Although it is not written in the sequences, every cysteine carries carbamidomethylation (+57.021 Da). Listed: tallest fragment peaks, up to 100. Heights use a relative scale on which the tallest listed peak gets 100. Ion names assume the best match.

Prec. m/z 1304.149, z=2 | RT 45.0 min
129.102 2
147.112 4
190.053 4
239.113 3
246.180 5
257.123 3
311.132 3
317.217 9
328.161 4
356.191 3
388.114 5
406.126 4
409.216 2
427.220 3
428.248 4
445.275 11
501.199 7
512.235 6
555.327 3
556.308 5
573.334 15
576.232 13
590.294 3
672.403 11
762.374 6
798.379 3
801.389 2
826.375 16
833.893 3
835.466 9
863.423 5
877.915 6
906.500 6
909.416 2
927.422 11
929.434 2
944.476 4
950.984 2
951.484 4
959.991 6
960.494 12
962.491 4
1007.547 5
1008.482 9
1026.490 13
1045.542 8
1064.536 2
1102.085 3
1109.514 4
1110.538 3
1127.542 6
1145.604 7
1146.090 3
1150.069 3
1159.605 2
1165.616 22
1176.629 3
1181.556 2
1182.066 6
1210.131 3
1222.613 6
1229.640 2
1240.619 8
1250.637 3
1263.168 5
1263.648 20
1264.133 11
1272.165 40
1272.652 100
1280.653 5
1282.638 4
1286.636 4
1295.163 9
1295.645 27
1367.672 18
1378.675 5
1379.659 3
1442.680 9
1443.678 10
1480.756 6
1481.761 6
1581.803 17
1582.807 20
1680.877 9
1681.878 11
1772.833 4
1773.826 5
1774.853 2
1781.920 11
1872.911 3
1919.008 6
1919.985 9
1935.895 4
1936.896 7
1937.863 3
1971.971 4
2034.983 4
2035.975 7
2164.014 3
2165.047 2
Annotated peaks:
y1	147.112
y2	246.180
y3	317.217
y4	445.275
y5	573.334
y6	672.403
y7	835.466
y8	906.500
y9	1007.547
y11	1165.616
y12	1280.653
y13	1367.672
y14	1480.756
y15	1581.803
y16	1680.877
y17	1781.920
y18++	959.991
b1	190.053
b3	406.126
b5	576.232
b7	826.375
b8	927.422
b9	1026.490
b10	1127.542
b11	1240.619
b13	1442.680
b17	1772.833
b18	1935.895
b19	2034.983
b22++	1181.556
y1-H2O	129.102
y4-NH3	428.248
y5-NH3	556.308
y18-H2O++	950.984
y18-NH3++	951.484
b3-H2O	388.114
b4-H2O	501.199
b5-CH4SO	512.235
b7-CH4SO	762.374
b8-CH4SO	863.423
b8-H2O	909.416
b9-CH4SO	962.491
b9-H2O	1008.482
b11-CH4SO	1176.629
b11-H2O	1222.613
b12-CH4SO	1263.648
b13-CH4SO	1378.675
b17-H2O++	877.915
a7	798.379
p-NH3++	1295.645
int HT	239.113
int QQ	257.123
int QQA	328.161
int VQQ	356.191
int GLHT	409.216
y18++ isotope	960.494
b22++ isotope	1182.066
b13 isotope	1443.678
y14 isotope	1481.761
y15 isotope	1582.807
y16 isotope	1681.878
b17 isotope	1773.826
b18 isotope	1936.896
b19 isotope	2035.975
Candidates, best first:
1. [Acetyl]-M[Oxidation]ESLGLHTVTLSDGTTAYVQQAVK, almost certain
PTMs: acetylation on the N-terminus and oxidation on M1
Formula: C112H183N29O40S
Intensity explained: 64%
Organism: Homo sapiens
Observed mass: 2606.283 Da

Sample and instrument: This sample is of Homo sapiens origin. enzyme=trypsin. The peptide ions were fragmented by HCD.